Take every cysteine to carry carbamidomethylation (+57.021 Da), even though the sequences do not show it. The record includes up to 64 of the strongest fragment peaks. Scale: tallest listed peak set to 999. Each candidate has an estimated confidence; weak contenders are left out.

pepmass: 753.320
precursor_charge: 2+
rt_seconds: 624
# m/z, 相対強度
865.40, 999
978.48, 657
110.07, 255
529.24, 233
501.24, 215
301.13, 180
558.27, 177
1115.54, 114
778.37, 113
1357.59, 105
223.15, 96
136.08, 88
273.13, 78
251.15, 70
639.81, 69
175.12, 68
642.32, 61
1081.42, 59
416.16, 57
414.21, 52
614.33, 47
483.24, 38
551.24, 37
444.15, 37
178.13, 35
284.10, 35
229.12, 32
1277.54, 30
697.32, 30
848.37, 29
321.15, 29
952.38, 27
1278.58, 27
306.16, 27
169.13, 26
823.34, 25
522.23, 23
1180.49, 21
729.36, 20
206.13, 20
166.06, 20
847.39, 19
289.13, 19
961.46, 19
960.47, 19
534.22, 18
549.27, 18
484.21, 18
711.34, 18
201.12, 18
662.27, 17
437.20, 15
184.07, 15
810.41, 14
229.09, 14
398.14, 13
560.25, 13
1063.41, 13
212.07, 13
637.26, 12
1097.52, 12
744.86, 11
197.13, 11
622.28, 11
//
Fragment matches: y(1) = 175.12, b(2)-NH3 = 212.07, b(2) = 229.09, y(2)-NH3 = 289.13, y(2) = 306.16, y(4) = 522.23, y(5) = 637.26, y(6) = 823.34, y(7) = 952.38, y(8)-H2O = 1063.41, y(8) = 1081.42, y(9) = 1180.49, y(10) = 1277.54
Proposed sequence: NNPVEEWDSEMR, 0.90
Modifications: none; Explained intensity: 7%; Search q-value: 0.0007; Precursor neutral mass: 1504.625 Da; Order not fixed by the main ion series: S9-E10

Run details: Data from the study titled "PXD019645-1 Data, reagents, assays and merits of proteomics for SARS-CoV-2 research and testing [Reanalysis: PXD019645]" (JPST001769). The digest was prepared with trypsin. Instrument | Orbitrap Fusion Lumos.